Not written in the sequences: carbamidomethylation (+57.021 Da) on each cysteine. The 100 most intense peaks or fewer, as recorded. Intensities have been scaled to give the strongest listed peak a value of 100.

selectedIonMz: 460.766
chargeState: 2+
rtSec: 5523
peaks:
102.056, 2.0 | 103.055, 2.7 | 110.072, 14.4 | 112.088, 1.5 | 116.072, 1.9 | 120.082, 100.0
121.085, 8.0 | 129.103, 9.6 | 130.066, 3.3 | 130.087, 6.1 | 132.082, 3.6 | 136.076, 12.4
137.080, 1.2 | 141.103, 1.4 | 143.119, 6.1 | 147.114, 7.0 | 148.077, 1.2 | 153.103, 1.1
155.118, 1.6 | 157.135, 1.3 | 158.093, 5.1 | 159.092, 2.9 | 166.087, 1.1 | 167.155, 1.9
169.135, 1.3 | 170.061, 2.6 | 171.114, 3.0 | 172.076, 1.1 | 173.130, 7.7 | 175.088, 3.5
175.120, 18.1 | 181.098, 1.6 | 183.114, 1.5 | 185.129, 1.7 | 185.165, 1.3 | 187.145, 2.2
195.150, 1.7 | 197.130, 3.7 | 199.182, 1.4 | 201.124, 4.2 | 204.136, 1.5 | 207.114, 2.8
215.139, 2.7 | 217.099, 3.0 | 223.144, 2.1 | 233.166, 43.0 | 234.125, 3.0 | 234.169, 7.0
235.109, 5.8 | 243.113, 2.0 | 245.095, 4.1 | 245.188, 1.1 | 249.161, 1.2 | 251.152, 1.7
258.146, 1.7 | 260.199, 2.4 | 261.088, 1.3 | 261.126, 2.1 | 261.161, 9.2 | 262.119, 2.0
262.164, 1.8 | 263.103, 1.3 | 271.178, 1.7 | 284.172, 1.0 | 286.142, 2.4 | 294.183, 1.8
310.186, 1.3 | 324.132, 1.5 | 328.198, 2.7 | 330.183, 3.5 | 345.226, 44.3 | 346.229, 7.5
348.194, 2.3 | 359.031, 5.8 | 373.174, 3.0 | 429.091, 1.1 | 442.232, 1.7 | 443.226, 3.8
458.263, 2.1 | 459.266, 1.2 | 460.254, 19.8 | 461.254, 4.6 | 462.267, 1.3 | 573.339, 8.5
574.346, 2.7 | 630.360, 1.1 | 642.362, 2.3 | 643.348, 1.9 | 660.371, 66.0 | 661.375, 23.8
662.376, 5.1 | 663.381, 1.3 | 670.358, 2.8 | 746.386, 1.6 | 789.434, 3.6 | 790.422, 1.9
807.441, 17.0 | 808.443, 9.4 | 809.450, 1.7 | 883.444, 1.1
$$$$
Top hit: LFSIDGIR
Reliability: probable
PTMs: none
Matched intensity: 71%
Bond coverage: 5 of 7
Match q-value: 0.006
Protein match: Scaffold protein Nfu/NifU N-terminal domain-containing protein (CAALFM_CR07670WA, Q59N44)
Residues: 77-84
Protein's organism: Candida albicans
Order not fixed by the main ion series: I4-D5, G6-I7
Peaks accounted for:
120.08 → immonium F
660.37 → y6+
345.23 → y3+
233.17 → a2+
661.38 → y6+ isotope
175.12 → y1+
807.44 → y7+
808.44 → y7+ isotope
261.16 → b2+
573.34 → y5+
121.09 → immonium F isotope
173.13 → internal-SI-CO
346.23 → y3+ isotope
234.17 → a2+ isotope
143.12 → internal-GI-CO
235.11 → internal-FS
158.09 → y1-NH3+
662.38 → y6+ 2nd isotope
201.12 → internal-SI
443.23 → y4-NH3+
789.43 → y7-H2O+
330.18 → b3-H2O+
373.17 → internal-SIDG
171.11 → internal-GI
217.10 → internal-FS-H2O
207.11 → internal-FS-CO
328.20 → y3-NH3+
574.35 → y5+ isotope
286.14 → internal-IDG
348.19 → b3+
642.36 → y6-H2O+
643.35 → y6-NH3+
790.42 → y7-NH3+
262.16 → b2+ isotope
271.18 → y2-NH3+
809.45 → y7+ 2nd isotope
183.11 → internal-SI-H2O
112.09 → immonium R-NH3
663.38 → y6+ 3rd isotope

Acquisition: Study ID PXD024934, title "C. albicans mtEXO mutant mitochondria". Biological source: Candida albicans. The sample: material: isolated mitochondria; extract: FASP trypsin digest. Enzyme: trypsin. Setup: LTQ Orbitrap Elite, HCD.